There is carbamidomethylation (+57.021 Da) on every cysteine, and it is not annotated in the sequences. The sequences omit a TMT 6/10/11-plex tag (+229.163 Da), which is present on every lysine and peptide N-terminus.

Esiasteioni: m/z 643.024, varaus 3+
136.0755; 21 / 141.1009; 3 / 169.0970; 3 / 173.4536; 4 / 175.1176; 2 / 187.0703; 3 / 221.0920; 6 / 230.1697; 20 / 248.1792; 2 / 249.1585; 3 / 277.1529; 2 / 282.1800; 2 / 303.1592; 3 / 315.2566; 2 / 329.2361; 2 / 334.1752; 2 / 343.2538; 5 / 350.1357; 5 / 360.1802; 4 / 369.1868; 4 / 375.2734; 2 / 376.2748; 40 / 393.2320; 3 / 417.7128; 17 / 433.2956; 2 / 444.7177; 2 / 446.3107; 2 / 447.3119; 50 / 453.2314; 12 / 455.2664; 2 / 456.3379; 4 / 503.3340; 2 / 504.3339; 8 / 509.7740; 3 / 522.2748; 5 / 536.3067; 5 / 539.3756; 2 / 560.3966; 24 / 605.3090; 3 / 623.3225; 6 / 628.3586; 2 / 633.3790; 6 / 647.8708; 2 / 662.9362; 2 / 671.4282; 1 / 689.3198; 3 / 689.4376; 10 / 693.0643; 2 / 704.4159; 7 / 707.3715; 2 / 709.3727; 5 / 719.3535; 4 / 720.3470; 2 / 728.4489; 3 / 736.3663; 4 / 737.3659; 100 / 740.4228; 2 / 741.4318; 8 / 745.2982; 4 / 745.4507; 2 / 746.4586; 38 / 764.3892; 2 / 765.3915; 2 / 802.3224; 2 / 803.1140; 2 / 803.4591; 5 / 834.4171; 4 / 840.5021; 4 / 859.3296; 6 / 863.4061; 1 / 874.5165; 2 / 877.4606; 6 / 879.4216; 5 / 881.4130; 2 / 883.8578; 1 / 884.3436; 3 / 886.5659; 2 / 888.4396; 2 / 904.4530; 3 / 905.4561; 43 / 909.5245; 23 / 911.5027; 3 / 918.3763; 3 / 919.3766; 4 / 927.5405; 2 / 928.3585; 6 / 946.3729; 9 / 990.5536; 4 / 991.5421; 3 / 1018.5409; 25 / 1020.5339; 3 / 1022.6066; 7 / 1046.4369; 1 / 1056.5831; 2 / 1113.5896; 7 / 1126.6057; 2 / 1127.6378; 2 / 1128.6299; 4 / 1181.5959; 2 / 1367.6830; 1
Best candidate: YETNPALYGELAK, confident
Formula: C83[13C]8H141N17[15N]2O26
Monoisotopic mass: 1926.0504 Da
Matched intensity: 67%
Bond coverage: 12 of 12
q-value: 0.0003
Observed mass: 1926.050 Da
Peak assignments:
m/z 136.0755: imm(Y)
m/z 141.1009: internal PA-28
m/z 169.0970: internal PA
m/z 187.0703: internal GE
m/z 221.0920: internal YG
m/z 230.1697: whole tag
m/z 249.1585: internal LY-28
m/z 277.1529: internal LY
m/z 282.1800: internal PAL
m/z 334.1752: internal LYG
m/z 350.1357: internal YGE
m/z 376.2748: y1
m/z 393.2320: b1
m/z 447.3119: y2
m/z 455.2664: y6^2
m/z 522.2748: b2
m/z 560.3966: y3
m/z 605.3090: b3-18
m/z 623.3225: b3
m/z 671.4282: y4-18
m/z 689.4376: y4
m/z 709.3727: a4
m/z 719.3535: b4-18
m/z 728.4489: y5-18
m/z 737.3659: b4
m/z 746.4586: y5
m/z 834.4171: b5
m/z 877.4606: a6
m/z 905.4561: b6
m/z 909.5245: y6
m/z 1018.5409: b7
m/z 1022.6066: y7
m/z 1181.5959: b8

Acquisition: Derived from Arabidopsis thaliana. Sample details: material: seedling. Enzyme: trypsin. Fragmentation was carried out by HCD, with Q Exactive as the instrument.